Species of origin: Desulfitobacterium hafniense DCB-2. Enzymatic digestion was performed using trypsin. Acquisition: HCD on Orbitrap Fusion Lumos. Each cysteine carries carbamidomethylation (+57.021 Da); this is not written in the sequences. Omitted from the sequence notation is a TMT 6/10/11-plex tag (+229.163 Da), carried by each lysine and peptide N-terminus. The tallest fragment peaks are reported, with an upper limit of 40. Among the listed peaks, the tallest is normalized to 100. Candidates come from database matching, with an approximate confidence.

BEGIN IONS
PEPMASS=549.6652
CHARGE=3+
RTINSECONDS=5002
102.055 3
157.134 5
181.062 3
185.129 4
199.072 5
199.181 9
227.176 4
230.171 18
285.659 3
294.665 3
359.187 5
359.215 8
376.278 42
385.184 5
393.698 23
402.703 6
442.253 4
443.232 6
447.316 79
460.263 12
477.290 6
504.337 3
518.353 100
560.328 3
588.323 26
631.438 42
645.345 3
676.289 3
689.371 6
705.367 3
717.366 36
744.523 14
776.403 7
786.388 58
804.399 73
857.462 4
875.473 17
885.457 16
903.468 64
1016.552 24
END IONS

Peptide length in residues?
It has 11 residues.

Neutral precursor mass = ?
Taking the proton mass 1.00728 off the m/z and then multiplying by 3 gives 1645.974 Da.

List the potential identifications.
ETQESVLLAAK (99%)

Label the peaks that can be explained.
immonium E 102.055
internal LA-CO 157.134
internal LA 185.129
internal LL-CO 199.181
internal LL 227.176
intact tag 230.171
b1 359.215
y1 376.278
b2-H2O 442.253
y2 447.316
b2 460.263
y3 518.353
a3 560.328
b3 588.323
y4 631.438
a4 689.371
b4 717.366
y5 744.523
a5 776.403
b5-H2O 786.388
b5 804.399
a6 875.473
b6-H2O 885.457
b6 903.468
b7 1016.552

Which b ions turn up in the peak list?
b1, b2, b3, b4, b5, b6 and b7.

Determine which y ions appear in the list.
y1, y2, y3, y4 and y5.